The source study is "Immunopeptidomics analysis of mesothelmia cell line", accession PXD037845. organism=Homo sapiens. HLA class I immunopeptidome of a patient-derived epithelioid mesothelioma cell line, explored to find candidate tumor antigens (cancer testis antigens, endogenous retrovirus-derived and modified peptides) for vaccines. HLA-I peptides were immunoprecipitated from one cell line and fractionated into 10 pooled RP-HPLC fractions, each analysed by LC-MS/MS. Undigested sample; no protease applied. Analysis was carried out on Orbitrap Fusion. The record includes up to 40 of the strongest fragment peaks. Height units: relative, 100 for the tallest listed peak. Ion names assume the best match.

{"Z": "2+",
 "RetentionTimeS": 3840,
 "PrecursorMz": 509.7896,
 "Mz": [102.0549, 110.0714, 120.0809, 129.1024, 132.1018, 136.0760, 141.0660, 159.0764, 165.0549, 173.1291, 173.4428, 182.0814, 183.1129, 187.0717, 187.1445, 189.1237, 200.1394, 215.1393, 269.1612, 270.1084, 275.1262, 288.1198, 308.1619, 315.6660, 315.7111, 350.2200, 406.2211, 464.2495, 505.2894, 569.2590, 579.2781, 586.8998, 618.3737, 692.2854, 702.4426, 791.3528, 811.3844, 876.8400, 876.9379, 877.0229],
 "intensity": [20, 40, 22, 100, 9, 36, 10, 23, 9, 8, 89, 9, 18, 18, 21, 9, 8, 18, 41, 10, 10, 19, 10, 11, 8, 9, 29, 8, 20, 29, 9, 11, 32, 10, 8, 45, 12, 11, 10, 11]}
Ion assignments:
- y1, 132.1018
- y2, 269.1612
- y3, 406.2211
- y4, 505.2894
- y5, 618.3737
- b2, 187.0717
- b3, 288.1198
- b3-H2O, 270.1084
- a2, 159.0764
- internal IVH, 350.2200
- E immonium, 102.0549
- H immonium, 110.0714
Likeliest peptide: GETLIVHHI (prob. 0.99)
Modifications: none
Mass error: +3.8 ppm
Explained intensity: 32%
Backbone bonds with an ion: 7 of 8
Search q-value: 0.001
Taxon: Homo sapiens
Precursor neutral mass: 1017.565 Da
Order not shown by the fragments: G1-E2